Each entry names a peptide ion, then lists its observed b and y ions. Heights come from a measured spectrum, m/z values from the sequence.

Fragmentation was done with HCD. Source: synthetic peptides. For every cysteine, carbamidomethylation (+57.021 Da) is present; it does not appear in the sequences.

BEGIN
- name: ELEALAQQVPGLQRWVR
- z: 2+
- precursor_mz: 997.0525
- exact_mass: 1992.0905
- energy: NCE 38
n | mass | int | annotation
1 | 175.119 | 100.00 | y1
2 | 243.134 | 61.91 | b2
3 | 274.187 | 14.28 | y2
4 | 372.177 | 66.65 | b3
5 | 443.214 | 71.44 | b4
6 | 460.267 | 28.56 | y3
7 | 506.296 | 19.04 | y8++
8 | 555.830 | 19.04 | y9++
9 | 556.298 | 28.56 | b5
10 | 616.368 | 4.76 | y4
11 | 627.335 | 23.80 | b6
12 | 683.889 | 14.28 | y11++
13 | 719.407 | 14.28 | y12++
14 | 755.393 | 14.28 | b7
15 | 811.468 | 38.09 | y14++
16 | 875.989 | 4.76 | y15++
17 | 883.452 | 9.52 | b8
18 | 932.531 | 23.80 | y16++
19 | 1011.585 | 57.13 | y8
20 | 1110.653 | 9.52 | y9
21 | 1238.712 | 9.52 | y10
22 | 1366.770 | 4.76 | y11
23 | 1437.807 | 14.28 | y12
END

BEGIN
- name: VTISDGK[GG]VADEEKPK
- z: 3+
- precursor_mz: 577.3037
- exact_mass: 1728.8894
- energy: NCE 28
n | mass | int | annotation
1 | 147.113 | 1.00 | y1
2 | 201.123 | 28.00 | b2
3 | 244.166 | 13.00 | y2
4 | 372.261 | 4.00 | y3
5 | 408.709 | 2.00 | y7++
6 | 458.243 | 2.00 | y8++
7 | 501.303 | 3.00 | y4
8 | 579.312 | 2.00 | y9++
9 | 607.822 | 13.00 | y10++
10 | 615.304 | 3.00 | b11++
11 | 630.346 | 6.00 | y5
12 | 665.336 | 14.00 | y11++
13 | 708.852 | 75.00 | y12++
14 | 745.373 | 10.00 | y6
15 | 765.394 | 100.00 | y13++
16 | 815.426 | 3.00 | b7
17 | 815.918 | 56.01 | y14++
18 | 816.410 | 58.98 | y7
19 | 915.478 | 10.00 | y8
20 | 1214.638 | 1.00 | y10
21 | 1416.697 | 2.00 | y12
END

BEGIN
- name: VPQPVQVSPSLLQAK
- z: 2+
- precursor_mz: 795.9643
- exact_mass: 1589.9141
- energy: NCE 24
n | mass | int | annotation
1 | 147.113 | 7.00 | y1
2 | 197.128 | 11.00 | b2
3 | 218.150 | 10.00 | y2
4 | 325.187 | 33.01 | b3
5 | 346.208 | 8.00 | y3
6 | 422.240 | 4.00 | b4
7 | 459.293 | 6.00 | y4
8 | 521.308 | 8.00 | b5
9 | 535.814 | 3.00 | y10++
10 | 585.348 | 1.00 | y11++
11 | 633.874 | 54.00 | y12++
12 | 649.367 | 12.00 | b6
13 | 697.904 | 42.99 | y13++
14 | 746.430 | 100.00 | y14++
15 | 748.435 | 16.00 | b7
16 | 756.461 | 21.00 | y7
17 | 835.467 | 9.00 | b8
18 | 843.493 | 35.01 | y8
19 | 942.562 | 21.00 | y9
20 | 1019.552 | 2.00 | b10
21 | 1070.620 | 18.99 | y10
22 | 1132.636 | 10.00 | b11
23 | 1169.689 | 7.00 | y11
24 | 1245.720 | 9.00 | b12
25 | 1266.742 | 89.01 | y12
26 | 1373.779 | 5.00 | b13
27 | 1394.800 | 10.00 | y13
28 | 1444.816 | 5.00 | b14
END

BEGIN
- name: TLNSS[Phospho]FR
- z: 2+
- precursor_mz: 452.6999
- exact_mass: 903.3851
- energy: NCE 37
n | mass | int | annotation
1 | 175.119 | 100.00 | y1
2 | 215.139 | 33.01 | b2
3 | 322.187 | 47.00 | y2
4 | 690.261 | 10.00 | y5
END

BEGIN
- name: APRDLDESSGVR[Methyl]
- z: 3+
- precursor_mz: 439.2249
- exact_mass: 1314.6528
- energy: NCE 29
n | mass | int | annotation
1 | 189.135 | 31.01 | y1
2 | 216.632 | 8.00 | y4++
3 | 220.616 | 8.00 | b4++
4 | 260.148 | 7.00 | y5++
5 | 277.158 | 2.00 | b5++
6 | 288.203 | 11.00 | y2
7 | 334.672 | 21.00 | b6++
8 | 345.224 | 68.99 | y3
9 | 399.193 | 7.00 | b7++
10 | 432.257 | 100.00 | y4
11 | 440.225 | 17.00 | b4
12 | 519.289 | 85.01 | y5
13 | 553.309 | 15.00 | b5
14 | 574.289 | 4.00 | y10++
15 | 622.815 | 18.01 | y11++
16 | 648.331 | 25.00 | y6
17 | 668.336 | 83.98 | b6
18 | 763.358 | 7.00 | y7
19 | 797.379 | 36.01 | b7
20 | 884.411 | 3.00 | b8
END

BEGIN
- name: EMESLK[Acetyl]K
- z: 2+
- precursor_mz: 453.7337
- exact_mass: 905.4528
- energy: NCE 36
n | mass | int | annotation
1 | 147.113 | 20.00 | y1
2 | 261.090 | 6.00 | b2
3 | 317.218 | 100.00 | y2
4 | 430.302 | 24.00 | y3
5 | 517.334 | 46.00 | y4
6 | 646.377 | 29.00 | y5
7 | 777.417 | 3.00 | y6
END

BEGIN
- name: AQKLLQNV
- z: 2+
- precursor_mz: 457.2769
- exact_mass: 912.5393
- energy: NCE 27
n | mass | int | annotation
1 | 118.086 | 26.00 | y1
2 | 200.103 | 62.01 | b2
3 | 232.129 | 54.98 | y2
4 | 277.687 | 2.00 | b5++
5 | 328.198 | 14.00 | b3
6 | 341.716 | 11.00 | b6++
7 | 360.188 | 18.99 | y3
8 | 398.737 | 21.00 | b7++
9 | 421.758 | 3.00 | y7++
10 | 441.282 | 37.99 | b4
11 | 473.272 | 6.00 | y4
12 | 554.366 | 39.99 | b5
13 | 682.425 | 43.99 | b6
14 | 714.451 | 100.00 | y6
15 | 796.468 | 18.99 | b7
16 | 842.509 | 6.00 | y7
END

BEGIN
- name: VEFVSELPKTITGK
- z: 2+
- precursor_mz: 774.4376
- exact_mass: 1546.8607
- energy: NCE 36
n | mass | int | annotation
1 | 147.113 | 5.00 | y1
2 | 204.134 | 10.00 | y2
3 | 229.118 | 100.00 | b2
4 | 305.182 | 16.00 | y3
5 | 372.734 | 2.00 | y7++
6 | 376.187 | 41.99 | b3
7 | 418.266 | 7.00 | y4
8 | 475.255 | 3.00 | b4
9 | 519.314 | 14.00 | y5
10 | 537.314 | 6.00 | y10++
11 | 586.848 | 3.00 | y11++
12 | 647.409 | 4.00 | y6
13 | 660.382 | 2.00 | y12++
14 | 691.330 | 2.00 | b6
15 | 744.461 | 70.02 | y7
16 | 857.545 | 15.00 | y8
17 | 986.588 | 7.00 | y9
18 | 1073.620 | 36.01 | y10
19 | 1172.688 | 10.00 | y11
20 | 1319.757 | 5.00 | y12
END

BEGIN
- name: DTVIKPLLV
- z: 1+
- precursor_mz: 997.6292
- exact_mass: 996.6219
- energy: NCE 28
n | mass | int | annotation
1 | 217.082 | 4.00 | b2
2 | 231.170 | 3.00 | y2
3 | 316.150 | 100.00 | b3
4 | 429.234 | 64.01 | b4
5 | 441.307 | 29.00 | y4
6 | 557.329 | 4.00 | b5
7 | 569.402 | 36.01 | y5
8 | 654.382 | 9.00 | b6
9 | 682.486 | 10.00 | y6
10 | 767.466 | 12.00 | b7
11 | 880.550 | 24.00 | b8
12 | 882.602 | 4.00 | y8
END

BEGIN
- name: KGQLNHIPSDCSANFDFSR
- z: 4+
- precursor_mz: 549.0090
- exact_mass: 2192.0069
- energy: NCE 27
n | mass | int | annotation
1 | 175.119 | 18.01 | y1
2 | 205.113 | 5.00 | y3++
3 | 262.151 | 22.00 | y2
4 | 336.161 | 11.00 | y5++
5 | 339.688 | 11.00 | b6++
6 | 364.193 | 4.00 | b10+++
7 | 393.182 | 8.00 | y6++
8 | 396.230 | 29.00 | b7++
9 | 409.219 | 93.02 | y3
10 | 488.272 | 11.00 | b9++
11 | 524.246 | 100.00 | y4
12 | 541.309 | 4.00 | b5
13 | 545.786 | 52.98 | b10++
14 | 625.801 | 40.99 | b11++
15 | 669.317 | 58.01 | b12++
16 | 671.315 | 75.00 | y5
17 | 678.368 | 29.00 | b6
18 | 701.788 | 15.00 | y12++
19 | 704.836 | 46.00 | b13++
20 | 761.857 | 50.00 | b14++
21 | 785.358 | 81.98 | y6
22 | 791.452 | 54.98 | b7
23 | 856.395 | 11.00 | y7
END